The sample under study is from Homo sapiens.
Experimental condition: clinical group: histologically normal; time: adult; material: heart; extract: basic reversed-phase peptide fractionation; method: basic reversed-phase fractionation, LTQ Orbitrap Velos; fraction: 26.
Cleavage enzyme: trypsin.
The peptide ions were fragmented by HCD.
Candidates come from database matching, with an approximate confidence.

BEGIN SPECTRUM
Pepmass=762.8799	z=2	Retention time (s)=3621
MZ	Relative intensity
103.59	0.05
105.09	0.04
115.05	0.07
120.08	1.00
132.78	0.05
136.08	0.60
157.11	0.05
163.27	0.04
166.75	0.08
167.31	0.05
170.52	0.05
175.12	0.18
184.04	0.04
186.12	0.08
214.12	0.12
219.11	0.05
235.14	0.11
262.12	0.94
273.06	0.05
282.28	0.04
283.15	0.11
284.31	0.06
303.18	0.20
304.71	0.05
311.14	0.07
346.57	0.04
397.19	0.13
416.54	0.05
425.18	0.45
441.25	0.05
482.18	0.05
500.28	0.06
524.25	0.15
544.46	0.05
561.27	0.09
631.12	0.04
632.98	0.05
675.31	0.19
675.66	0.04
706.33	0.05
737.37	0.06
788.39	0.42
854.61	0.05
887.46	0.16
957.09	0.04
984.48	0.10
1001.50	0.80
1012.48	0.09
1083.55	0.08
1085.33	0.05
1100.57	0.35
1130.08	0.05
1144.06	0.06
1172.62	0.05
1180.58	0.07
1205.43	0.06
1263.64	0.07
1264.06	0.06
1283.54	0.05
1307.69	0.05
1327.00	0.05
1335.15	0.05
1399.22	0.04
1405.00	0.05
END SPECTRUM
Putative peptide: [+43.0058]-AFYVNVLNEEQR
Assignment confidence: confident
Molecular formula: C67H101N19O22 | Theoretical neutral mass: 1523.7369 Da | Precursor mass error: +5.5 ppm | Intensity explained: 75% | Cleavages seen: 10 of 11 | Source protein: Catalase (CAT, P04040) | Location: 445-456 | Taxon: Homo sapiens | Order taken from the database: none
Marked peaks: y1 = 175.12, y2 = 303.18, y4 = 561.27, y5 = 675.31, y6 = 788.39, y7 = 887.46, y8 = 1001.50, y9 = 1100.57, y10 = 1263.64, b1 = 115.05, b2 = 262.12, b3 = 425.18, b4 = 524.25, b6 = 737.37, y1-H2O = 157.11, y8-NH3 = 984.48, y9-NH3 = 1083.55, a3 = 397.19, internal VN-CO = 186.12, internal VN = 214.12, internal FY-CO = 283.15, internal FY = 311.14, immonium F = 120.08, immonium Y = 136.08